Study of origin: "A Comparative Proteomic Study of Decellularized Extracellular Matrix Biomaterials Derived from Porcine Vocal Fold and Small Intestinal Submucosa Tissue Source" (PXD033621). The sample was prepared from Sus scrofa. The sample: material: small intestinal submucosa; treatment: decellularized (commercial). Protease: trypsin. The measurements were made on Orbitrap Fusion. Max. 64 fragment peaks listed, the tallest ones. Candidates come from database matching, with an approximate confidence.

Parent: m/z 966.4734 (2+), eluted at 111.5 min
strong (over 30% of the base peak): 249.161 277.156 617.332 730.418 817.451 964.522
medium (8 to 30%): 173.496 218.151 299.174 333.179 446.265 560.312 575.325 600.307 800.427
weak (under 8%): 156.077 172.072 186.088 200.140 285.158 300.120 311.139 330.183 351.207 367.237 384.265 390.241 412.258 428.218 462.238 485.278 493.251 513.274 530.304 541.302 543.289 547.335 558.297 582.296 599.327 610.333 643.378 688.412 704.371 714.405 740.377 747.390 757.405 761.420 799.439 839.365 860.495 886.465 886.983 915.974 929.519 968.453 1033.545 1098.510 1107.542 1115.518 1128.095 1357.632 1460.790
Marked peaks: y6 617.332; b7 817.451; a2 249.161; y7 730.418; b2 277.156; y9 964.522; y3 333.179; y2 218.151; y4 446.265; int. LGQ 299.174; b5 575.325; y5 560.312; b7-NH3 800.427; y6-NH3 600.307; b7-H2O 799.439; int. YLGQ 462.238; b6 688.412; b3 390.241; b9 1115.518; b5-NH3 558.297; int. LGQL 412.258; y2-H2O 200.140; y6-H2O 599.327; y12 1357.632; int. LGN 285.158; int. GQLE 428.218; b9-NH3 1098.510; int. GQ 186.088; b8 968.453; int. GN 172.072; y5-NH3 543.289
Possible sequences:
1) IYLGQLEC[Trioxidation]FSLGNLDAK - 90%
Elemental formula: C85H134N20O29S
Precursor error: -1.2 ppm
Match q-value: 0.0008
Measured neutral mass: 1930.932 Da